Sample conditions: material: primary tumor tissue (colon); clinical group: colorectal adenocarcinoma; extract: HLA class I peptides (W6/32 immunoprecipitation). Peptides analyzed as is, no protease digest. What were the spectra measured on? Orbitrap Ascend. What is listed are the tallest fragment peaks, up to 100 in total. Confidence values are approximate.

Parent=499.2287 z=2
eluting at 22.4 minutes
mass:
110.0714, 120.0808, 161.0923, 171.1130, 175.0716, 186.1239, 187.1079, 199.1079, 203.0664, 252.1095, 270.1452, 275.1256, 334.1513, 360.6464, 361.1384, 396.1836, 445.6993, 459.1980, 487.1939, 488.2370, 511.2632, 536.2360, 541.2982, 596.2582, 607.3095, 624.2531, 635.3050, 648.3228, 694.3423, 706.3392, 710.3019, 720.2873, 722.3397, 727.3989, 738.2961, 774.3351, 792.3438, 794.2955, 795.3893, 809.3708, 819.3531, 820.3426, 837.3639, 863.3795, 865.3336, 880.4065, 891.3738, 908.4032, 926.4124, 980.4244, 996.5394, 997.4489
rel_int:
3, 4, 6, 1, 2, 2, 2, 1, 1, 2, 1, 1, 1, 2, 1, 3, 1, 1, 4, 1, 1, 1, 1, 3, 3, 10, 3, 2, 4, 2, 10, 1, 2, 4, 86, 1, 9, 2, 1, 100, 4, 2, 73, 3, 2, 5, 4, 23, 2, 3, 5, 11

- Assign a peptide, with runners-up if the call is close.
  * DSFHHNVAA (confidence 99%)

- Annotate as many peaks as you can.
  {"Imm-H": 110.0714, "Imm-F": 120.0808, "y2": 161.0923, "VA internal": 171.1130, "a2": 175.0716, "b2": 203.0664, "HN internal": 252.1095, "HH internal": 275.1256, "b6-H2O²⁺": 360.6464, "b6-NH3²⁺": 361.1384, "b8-H2O²⁺": 445.6993, "a4": 459.1980, "b4": 487.1939, "HHNV internal": 488.2370, "y5": 511.2632, "FHHN internal": 536.2360, "a5": 596.2582, "b5": 624.2531, "y6": 648.3228, "a6": 710.3019, "b6-H2O": 720.2873, "b6": 738.2961, "y7": 795.3893, "a7": 809.3708, "b7-H2O": 819.3531, "b7-NH3": 820.3426, "b7": 837.3639, "a8": 880.4065, "b8-NH3": 891.3738, "b8": 908.4032, "precursor": 997.4489}

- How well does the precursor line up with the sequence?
  The m/z calculates to 499.2279, so the error is +1.5 ppm.

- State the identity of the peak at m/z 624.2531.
  The peak at m/z 624.2531 is assigned to b5, which represents the first 5 residues (DSFHH), charge 1+.